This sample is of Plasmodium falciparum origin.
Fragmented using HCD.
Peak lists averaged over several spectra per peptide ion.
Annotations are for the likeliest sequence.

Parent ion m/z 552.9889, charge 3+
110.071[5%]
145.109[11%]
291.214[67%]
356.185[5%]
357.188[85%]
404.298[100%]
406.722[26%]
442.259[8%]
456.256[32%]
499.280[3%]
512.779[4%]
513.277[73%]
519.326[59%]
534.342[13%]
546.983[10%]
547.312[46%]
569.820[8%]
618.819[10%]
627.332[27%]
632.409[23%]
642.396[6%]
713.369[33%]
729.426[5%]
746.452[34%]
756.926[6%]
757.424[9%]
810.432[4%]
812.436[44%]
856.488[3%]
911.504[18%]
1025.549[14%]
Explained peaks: y(1) +K(itraq4) (291.21), y(2) +L (404.30), y(3) +D (519.33), y(4) +L (632.41), y(5) +N (746.45), b(5) (713.37), b(5)^2+ (357.19), b(6) +V (812.44), b(6)^2+ (406.72), b(7) +V (911.50), b(7)^2+ (456.26), b(8) +N (1025.55), b(8)^2+ (513.28), b(9)^2+ +L (569.82), b(10)^2+ +D (627.33), y(5)-NH3 (729.43), b(10)-NH3^2+ (618.82), precursor-H2O^3+ (546.98), precursor-NH3^3+ (547.31), intact tag (145.11)
Assignment: (itraq4)-ARPEDVVNLDLK(itraq4)
Estimated probability: 99%
Mods: an iTRAQ 4-plex tag on the N-terminus and an iTRAQ 4-plex tag on K12 | Share of listed intensity explained: 92% | Stretches of unproven order: A1-D5